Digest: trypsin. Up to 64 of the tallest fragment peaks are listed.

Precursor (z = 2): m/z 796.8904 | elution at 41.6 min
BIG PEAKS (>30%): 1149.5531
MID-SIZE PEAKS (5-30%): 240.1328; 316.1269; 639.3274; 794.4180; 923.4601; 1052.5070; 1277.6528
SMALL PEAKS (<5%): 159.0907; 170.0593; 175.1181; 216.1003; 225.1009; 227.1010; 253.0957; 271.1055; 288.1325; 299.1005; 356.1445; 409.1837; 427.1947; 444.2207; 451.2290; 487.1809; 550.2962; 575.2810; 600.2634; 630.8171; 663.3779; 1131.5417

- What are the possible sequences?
  WEKPEEMIVFER, near certain, 99%

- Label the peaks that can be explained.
    159.09 imm. W
  175.12 y1
  227.10 internal PE
  288.13 a2
  316.13 b2
  356.14 internal PEE
  427.19 b3-NH3
  444.22 b3
  451.23 y3
  487.18 internal PEEM
  550.30 y4
  575.28 y9(2+)
  600.26 internal PEEMI
  630.82 y10-NH3(2+)
  639.33 y10(2+)
  663.38 y5
  794.42 y6
  923.46 y7
  1052.51 y8
  1131.54 y9-H2O
  1149.55 y9
  1277.65 y10

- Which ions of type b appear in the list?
  b2 and b3.